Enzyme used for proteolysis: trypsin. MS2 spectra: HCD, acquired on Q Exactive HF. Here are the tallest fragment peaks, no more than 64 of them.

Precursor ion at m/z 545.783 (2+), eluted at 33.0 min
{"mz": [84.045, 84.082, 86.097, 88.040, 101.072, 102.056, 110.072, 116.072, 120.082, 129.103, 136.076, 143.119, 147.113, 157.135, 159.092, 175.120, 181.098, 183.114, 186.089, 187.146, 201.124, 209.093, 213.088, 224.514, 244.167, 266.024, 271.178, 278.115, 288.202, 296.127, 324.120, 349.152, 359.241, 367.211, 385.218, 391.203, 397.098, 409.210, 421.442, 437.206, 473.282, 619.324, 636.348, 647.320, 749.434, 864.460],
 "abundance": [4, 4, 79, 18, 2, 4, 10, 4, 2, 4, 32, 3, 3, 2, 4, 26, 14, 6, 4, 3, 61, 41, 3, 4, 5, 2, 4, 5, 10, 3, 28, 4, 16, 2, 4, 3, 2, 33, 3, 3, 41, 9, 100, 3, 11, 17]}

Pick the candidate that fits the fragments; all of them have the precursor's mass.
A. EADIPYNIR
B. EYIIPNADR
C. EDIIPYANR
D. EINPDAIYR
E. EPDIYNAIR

Candidate E. b and y ions that find a matching peak: 2 for A, 1 for B, 1 for C, 1 for D and 7 for E.

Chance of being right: 0.99
Peak identities: 636.348 = y5, 86.097 = L/I immonium, 473.282 = y4, 209.093 = b2-H2O, 136.076 = Y immonium, 324.120 = b3-H2O, 175.120 = y1, 88.040 = D immonium, 864.460 = y7, 359.241 = y3, 749.434 = y6, 288.202 = y2, 619.324 = y5-NH3, 278.115 = internal YN, 84.045 = E-H2O immonium, 271.178 = y2-NH3, 349.152 = internal YNA, 102.056 = a1, 186.089 = internal NA, 437.206 = b4-H2O, 213.088 = internal PD